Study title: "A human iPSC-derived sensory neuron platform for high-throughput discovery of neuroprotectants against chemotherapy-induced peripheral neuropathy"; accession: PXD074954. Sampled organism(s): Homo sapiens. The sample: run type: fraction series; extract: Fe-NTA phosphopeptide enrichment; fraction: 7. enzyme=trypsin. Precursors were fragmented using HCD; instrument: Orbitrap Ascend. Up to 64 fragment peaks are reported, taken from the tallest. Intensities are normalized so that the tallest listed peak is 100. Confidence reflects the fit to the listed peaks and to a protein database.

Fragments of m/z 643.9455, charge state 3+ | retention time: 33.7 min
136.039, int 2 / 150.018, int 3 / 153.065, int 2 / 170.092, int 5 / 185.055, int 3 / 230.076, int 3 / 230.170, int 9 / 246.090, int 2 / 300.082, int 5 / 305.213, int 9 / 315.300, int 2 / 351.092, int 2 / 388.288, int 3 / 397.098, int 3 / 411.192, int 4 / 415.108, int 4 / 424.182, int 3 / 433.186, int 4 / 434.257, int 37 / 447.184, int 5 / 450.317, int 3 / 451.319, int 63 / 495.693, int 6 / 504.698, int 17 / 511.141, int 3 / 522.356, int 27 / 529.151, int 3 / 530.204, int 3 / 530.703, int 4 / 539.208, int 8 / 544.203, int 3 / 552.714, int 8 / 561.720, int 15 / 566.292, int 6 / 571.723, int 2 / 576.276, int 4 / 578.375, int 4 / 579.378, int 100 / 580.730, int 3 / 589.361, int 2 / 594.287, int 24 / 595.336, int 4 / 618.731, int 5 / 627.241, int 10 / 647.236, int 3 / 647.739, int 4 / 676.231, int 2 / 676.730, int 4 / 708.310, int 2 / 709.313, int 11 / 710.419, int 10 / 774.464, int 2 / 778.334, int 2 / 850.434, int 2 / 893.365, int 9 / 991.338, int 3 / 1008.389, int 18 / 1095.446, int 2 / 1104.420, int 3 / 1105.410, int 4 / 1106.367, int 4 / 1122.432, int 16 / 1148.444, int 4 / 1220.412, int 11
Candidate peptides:
#1 [+304.2071]-EC[+57.0215]DS[+79.9663]DDNMGAK[+304.2071] (99%)
Molecular formula: C61[13C]14H123N16[15N]4O32PS2
Monoisotopic mass: 1928.8142 Da
Precursor mass error: +0.2 ppm
Matched intensity: 65%
Backbone bonds with an ion: 9 of 10
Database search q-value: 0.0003
Protein match: E3 SUMO-protein ligase ZNF451 (ZNF451, Q9Y4E5)
Order not fixed by the main ion series: S4-D5
Peak identities: 451.319: y1, 522.356: y2, 579.378: y3, 710.419: y4, 434.257: b1, 594.287: b2, 709.313: b3, 991.338: b5, 1106.367: b6, 1220.412: b7, 576.276: b2-H2O, 778.334: b4-H3PO4, 893.365: b5-H3PO4, 1008.389: b6-H3PO4, 1122.432: b7-H3PO4, 566.292: a2, 230.076: internal DN, 246.090: internal NM, 305.213: tag ion